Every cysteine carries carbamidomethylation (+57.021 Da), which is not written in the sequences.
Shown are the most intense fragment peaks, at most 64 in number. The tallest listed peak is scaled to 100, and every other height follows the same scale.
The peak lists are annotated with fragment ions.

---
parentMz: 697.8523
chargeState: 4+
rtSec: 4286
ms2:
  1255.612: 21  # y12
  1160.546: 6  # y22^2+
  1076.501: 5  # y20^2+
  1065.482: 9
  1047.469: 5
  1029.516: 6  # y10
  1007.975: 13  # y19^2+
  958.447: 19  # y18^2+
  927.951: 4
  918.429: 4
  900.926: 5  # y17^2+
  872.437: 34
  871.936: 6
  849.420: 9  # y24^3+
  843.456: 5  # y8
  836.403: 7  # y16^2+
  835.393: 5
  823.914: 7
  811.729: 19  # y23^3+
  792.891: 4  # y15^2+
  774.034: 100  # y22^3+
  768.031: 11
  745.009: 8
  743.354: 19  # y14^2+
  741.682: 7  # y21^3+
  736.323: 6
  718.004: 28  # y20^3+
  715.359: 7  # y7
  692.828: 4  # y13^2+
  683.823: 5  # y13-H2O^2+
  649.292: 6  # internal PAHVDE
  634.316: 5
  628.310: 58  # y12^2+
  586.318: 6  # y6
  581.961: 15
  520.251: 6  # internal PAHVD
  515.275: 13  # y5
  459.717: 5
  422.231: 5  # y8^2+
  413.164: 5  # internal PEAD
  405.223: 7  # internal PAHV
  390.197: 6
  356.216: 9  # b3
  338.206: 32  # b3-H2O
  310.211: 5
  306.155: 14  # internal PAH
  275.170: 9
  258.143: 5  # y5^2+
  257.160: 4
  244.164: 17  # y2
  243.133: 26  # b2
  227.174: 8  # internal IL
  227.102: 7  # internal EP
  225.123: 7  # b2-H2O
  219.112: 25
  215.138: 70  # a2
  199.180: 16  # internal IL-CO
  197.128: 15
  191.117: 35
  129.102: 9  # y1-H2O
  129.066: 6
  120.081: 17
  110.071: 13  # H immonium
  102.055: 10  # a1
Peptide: EILLPAHVDESVTEPEADKEAPSSPK (confident)
Formula: C121H194N30O45
Calculated mass: 2787.3814 Da
Mass error: -0.5 ppm
Share of listed intensity explained: 72%
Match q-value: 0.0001
Source protein: Uncharacterized protein (MARPO_0081s0068, A0A2R6WKH0)
Species: Marchantia polymorpha
Neutral mass: 2787.380 Da
Residues the ladder does not order: E1-I2, P15-E16, A17-D18, P22-S24, P25-K26

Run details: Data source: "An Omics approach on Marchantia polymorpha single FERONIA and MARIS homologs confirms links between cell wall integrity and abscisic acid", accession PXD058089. The biological source of the sample is Marchantia polymorpha. Recorded for this sample: run type: fraction series; material: thallus with rhizoids; pooled conditions: Tak-1, Tak-2, Mpfer-1, Mpmri-1; extract: strong cation exchange fractionation; fraction: SCX fraction 6. Digested with trypsin. Spectra from Q Exactive Plus, fragmentation method HCD.